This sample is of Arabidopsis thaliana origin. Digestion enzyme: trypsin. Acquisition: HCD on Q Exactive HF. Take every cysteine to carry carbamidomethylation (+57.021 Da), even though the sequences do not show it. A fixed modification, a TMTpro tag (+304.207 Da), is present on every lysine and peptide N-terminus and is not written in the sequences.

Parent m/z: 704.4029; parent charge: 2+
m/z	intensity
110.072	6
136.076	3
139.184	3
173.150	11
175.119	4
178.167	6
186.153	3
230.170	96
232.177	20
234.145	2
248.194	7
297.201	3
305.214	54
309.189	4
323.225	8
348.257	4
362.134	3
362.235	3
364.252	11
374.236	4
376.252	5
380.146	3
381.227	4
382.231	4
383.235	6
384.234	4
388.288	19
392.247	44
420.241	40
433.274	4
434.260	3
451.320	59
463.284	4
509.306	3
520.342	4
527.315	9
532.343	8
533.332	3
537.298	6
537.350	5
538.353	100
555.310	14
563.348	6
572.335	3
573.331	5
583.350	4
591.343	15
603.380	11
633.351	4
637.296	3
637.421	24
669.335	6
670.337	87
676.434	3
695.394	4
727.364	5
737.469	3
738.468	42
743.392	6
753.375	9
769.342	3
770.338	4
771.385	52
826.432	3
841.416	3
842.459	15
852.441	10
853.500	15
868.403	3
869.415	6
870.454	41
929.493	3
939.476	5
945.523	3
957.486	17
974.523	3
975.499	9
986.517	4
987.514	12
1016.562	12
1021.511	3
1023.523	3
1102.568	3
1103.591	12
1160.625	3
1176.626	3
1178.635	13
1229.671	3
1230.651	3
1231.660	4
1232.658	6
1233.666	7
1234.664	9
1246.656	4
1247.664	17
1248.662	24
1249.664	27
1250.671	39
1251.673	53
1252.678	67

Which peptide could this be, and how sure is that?
SYDTVSK - 99%

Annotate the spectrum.
- imm(Y), 136.076
- intact tag, 305.214
- internal-YDT-18, 362.134
- a1, 364.252
- internal-YDT, 380.146
- b1, 392.247
- y1, 451.320
- y2-18, 520.342
- a2, 527.315
- b2-18, 537.298
- y2, 538.353
- b2, 555.310
- y3, 637.421
- b3, 670.337
- parent-18(2+), 695.394
- y4, 738.468
- a4, 743.392
- b4-18, 753.375
- b4, 771.385
- a5, 842.459
- b5-18, 852.441
- y5, 853.500
- b5, 870.454
- a6, 929.493
- b6-18, 939.476
- b6, 957.486
- y6, 1016.562

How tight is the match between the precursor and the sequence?
The calculated value is m/z 704.4024, and the resulting error is +0.7 ppm.

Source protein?
Potassium channel (AT9943_LOCUS15971, A0A7G2F1R0), residues 936 to 942; number of other genes with the same peptide: 6.

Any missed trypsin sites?
No, none.

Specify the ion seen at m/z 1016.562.
The ion y6 accounts for m/z 1016.562: the last 6 residues (YDTVSK), charge 1+.